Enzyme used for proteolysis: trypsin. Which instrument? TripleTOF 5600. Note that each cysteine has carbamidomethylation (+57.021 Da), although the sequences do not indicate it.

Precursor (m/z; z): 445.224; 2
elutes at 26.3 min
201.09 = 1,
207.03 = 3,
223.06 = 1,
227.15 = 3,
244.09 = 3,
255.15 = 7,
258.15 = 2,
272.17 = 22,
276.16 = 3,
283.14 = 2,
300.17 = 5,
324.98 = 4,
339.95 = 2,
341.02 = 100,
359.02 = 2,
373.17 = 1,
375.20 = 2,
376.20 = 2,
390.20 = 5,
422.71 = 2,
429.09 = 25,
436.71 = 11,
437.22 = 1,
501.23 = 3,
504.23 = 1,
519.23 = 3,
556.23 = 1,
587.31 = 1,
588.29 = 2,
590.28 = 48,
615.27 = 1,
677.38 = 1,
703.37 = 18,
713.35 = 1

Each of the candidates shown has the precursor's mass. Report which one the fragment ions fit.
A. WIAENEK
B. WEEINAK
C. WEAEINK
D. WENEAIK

WIAENEK (A). The counts of b and y ions that match are 5 for A, 1 for B, 1 for C and 1 for D.

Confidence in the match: 85%
Fragment matches: y5 (590.28), a2 (272.17), y6 (703.37), parent-NH3²⁺ (436.71), b2 (300.17), y3 (390.20), y4-H2O (501.23), internal EN (244.09), y2 (276.16), y2-H2O (258.15), internal AE (201.09), y3-NH3 (373.17)